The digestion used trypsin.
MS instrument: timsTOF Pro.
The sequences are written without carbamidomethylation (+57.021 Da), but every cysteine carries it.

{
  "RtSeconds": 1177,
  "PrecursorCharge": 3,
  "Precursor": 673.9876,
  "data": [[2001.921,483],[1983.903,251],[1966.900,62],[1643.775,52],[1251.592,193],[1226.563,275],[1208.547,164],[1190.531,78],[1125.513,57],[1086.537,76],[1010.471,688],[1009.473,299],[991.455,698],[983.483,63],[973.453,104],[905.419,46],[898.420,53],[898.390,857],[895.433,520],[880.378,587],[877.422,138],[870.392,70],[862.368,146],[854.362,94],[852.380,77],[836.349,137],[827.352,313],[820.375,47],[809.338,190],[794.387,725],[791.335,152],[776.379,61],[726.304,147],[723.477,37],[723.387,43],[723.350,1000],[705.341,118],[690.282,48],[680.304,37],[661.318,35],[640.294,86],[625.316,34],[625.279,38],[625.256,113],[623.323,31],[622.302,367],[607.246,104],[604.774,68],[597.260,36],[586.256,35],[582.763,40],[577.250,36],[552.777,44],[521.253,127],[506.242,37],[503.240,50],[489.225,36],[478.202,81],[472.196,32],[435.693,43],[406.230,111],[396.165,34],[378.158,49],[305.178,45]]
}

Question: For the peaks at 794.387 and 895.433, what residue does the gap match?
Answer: The difference is 101.046, which corresponds to threonine (T), residue mass 101.048.

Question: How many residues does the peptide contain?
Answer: 20 residues long.

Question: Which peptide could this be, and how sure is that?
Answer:
  EAGTHETTAINTATTDTGTK [99%]

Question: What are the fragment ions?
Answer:
* 305.178 = y3
* 406.230 = y4
* 521.253 = y5
* 622.302 = y6
* 723.350 = y7
* 794.387 = y8
* 895.433 = y9
* 1009.473 = y10
* 625.256 = b6
* 726.304 = b7
* 827.352 = b8
* 898.390 = b9
* 506.242 = b10²⁺
* 1125.513 = b11
* 1226.563 = b12
* 503.240 = y5-H2O
* 705.341 = y7-H2O
* 776.379 = y8-H2O
* 877.422 = y9-H2O
* 991.455 = y10-H2O
* 552.777 = y11-H2O²⁺
* 1643.775 = y16-H2O
* 478.202 = b5-H2O
* 607.246 = b6-H2O
* 809.338 = b8-H2O
* 880.378 = b9-H2O
* 1208.547 = b12-H2O
* 604.774 = b12-H2O²⁺
* 640.294 = b13-H2O²⁺
* 597.260 = a6
* 870.392 = a9
* 1010.471 = precursor²⁺